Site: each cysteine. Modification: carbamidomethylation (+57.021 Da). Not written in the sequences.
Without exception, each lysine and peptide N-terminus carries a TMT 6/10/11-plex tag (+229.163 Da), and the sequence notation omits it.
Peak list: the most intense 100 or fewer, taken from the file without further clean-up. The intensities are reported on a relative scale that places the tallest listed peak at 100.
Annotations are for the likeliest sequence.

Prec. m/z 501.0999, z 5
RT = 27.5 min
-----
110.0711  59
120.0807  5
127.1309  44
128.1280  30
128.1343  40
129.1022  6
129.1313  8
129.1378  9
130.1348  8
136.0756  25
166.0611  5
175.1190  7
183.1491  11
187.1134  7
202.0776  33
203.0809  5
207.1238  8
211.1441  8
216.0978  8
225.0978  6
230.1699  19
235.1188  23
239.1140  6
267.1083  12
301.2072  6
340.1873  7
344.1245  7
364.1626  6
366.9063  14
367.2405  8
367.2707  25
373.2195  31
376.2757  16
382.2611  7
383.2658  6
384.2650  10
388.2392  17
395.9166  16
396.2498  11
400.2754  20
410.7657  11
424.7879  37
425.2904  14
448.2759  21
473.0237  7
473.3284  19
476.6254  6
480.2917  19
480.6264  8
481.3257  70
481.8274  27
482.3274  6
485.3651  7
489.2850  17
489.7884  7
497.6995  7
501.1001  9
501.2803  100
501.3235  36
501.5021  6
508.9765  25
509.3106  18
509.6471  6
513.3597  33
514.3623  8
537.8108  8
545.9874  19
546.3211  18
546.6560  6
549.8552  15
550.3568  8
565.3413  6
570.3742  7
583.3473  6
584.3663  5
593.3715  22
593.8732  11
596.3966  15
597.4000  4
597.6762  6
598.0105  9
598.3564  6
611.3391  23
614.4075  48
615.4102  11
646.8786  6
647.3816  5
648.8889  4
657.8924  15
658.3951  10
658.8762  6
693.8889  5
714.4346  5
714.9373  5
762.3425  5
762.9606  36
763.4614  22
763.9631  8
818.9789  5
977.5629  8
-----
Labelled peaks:
y1 +K 376.2757
y2²⁺ +K 367.2707
y3²⁺ +D 424.7879
y4²⁺ +I 481.3257
y5²⁺ +H 549.8552
y5³⁺ 366.9063
y6²⁺ +S 593.3715
y6³⁺ 395.9166
y7²⁺ +E 657.8924
y8²⁺ +L 714.4346
y8³⁺ 476.6254
y9²⁺ +P 762.9606
y9³⁺ 508.9765
y11³⁺ +HE 597.6762
b2 +IG 400.2754
b3 +L 513.3597
b4 +T 614.4075
b7 +PHE 977.5629
b7²⁺ 489.2850
b8²⁺ +P 537.8108
b10²⁺ +LE 658.8762
y6-H2O²⁺ 584.3663
y7-H2O²⁺ 648.8889
b2-H2O 382.2611
b4-H2O 596.3966
a3 485.3651
precursor-NH3⁵⁺ 497.6995
precursor⁵⁺ 501.1001
internal PL-CO 183.1491
internal PH-CO 207.1238
internal PL 211.1441
internal SH 225.0978
internal PH 235.1188
internal HE-CO 239.1140
internal HE 267.1083
internal EPL 340.1873
internal PHE 364.1626
immonium H 110.0711
tag ion 230.1699
reporter 127.1309
reporter 128.1280
reporter 128.1343
reporter 129.1313
reporter 129.1378
reporter 130.1348
y5³⁺ 13C 367.2405
y6³⁺ 13C 396.2498
y3²⁺ 13C 425.2904
y4²⁺ 13C 481.8274
y4²⁺ 13C2 482.3274
b7²⁺ 13C 489.7884
y9³⁺ 13C 509.3106
y9³⁺ 13C2 509.6471
b3 13C 514.3623
y5²⁺ 13C 550.3568
y6²⁺ 13C 593.8732
b4-H2O 13C 597.4000
y11³⁺ 13C 598.0105
b4 13C 615.4102
y7²⁺ 13C 658.3951
y8²⁺ 13C 714.9373
y9²⁺ 13C 763.4614
y9²⁺ 13C2 763.9631
Candidates:
  IGLTPHEPLESHIDKK [confident, 99%]
Modified residues: only the fixed ones | Formula: C105[13C]12H192N25[15N]3O31 | Theoretical neutral mass: 2500.4622 Da | Mass error: +0.4 ppm | Backbone bonds with an ion: 13 of 15 | Peptide ends: one end was not made by the enzyme | Order taken from the database: I1-G2, H6-E7

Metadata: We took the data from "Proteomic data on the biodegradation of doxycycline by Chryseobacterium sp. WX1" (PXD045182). Sample from Chryseobacterium sp. P567. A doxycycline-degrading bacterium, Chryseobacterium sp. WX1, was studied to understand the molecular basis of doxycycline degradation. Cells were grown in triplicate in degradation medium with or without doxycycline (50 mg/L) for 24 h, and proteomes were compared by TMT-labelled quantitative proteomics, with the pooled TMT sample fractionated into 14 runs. Cells lysed in 8 M urea/1% SDS with sonication, BCA quantified, reduced, alkylated, digested; peptides TMT-labelled, pooled, fractionated by high-pH C18 UPLC; fractions analysed on Orbitrap Exploris 480. The sample: strain: WX1; material: cells; time: 24 h; medium: doxycycline degradation medium. Digest: trypsin. Peptides were fragmented with HCD and the spectra were recorded on Orbitrap Exploris 480.